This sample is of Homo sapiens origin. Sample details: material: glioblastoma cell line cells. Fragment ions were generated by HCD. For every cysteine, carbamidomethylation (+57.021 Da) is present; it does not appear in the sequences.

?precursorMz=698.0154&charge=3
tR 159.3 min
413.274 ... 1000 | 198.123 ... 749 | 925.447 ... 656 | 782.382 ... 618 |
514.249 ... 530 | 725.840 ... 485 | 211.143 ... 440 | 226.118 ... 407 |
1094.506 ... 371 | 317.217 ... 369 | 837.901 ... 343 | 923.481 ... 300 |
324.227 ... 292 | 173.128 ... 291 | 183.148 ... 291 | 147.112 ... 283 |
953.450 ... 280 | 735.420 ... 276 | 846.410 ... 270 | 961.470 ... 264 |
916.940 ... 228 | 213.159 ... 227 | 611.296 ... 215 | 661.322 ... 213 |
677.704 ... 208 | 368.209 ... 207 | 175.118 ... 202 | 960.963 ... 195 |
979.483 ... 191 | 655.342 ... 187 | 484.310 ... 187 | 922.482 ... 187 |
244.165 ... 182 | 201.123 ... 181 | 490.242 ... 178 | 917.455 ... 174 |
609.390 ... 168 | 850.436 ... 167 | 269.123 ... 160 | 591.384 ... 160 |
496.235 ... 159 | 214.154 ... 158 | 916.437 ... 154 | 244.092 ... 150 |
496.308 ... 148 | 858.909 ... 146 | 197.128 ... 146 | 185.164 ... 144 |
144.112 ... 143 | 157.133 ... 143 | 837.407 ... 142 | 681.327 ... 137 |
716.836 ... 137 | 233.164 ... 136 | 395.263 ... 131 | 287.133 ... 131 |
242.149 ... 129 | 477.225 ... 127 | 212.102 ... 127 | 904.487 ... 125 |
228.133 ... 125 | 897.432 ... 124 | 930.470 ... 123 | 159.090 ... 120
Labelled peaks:
147.11: y1 +K
317.22: y3 +GL
368.21: y6++ +FRD
850.44: y7 +D
979.48: y8 +E
490.24: y8++
1094.51: y9 +D
661.32: y11++ +NI
725.84: y12++ +E
782.38: y13++ +I
846.41: y14++ +Q
925.45: y16++ +GT
960.96: y17++ +A
961.47: y8-H2O
716.84: y12-H2O++
837.41: y14-H2O++
837.90: y14-NH3++
916.44: y16-H2O++
226.12: b2-NH3
144.11: a1
214.15: QI-CO internal
228.13: NI internal
242.15: QI internal
244.09: EN internal
269.12: GTQ-H2O internal
287.13: GTQ internal
916.94: y16-H2O++ isotope
Peptide: [Carbamyl]-KAGTQIENIDEDFRDGLK (confident, 99%)
Molecular formula: C88H142N26O33
Calculated mass: 2091.0233 Da
Intensity explained: 44%
Taxon: Homo sapiens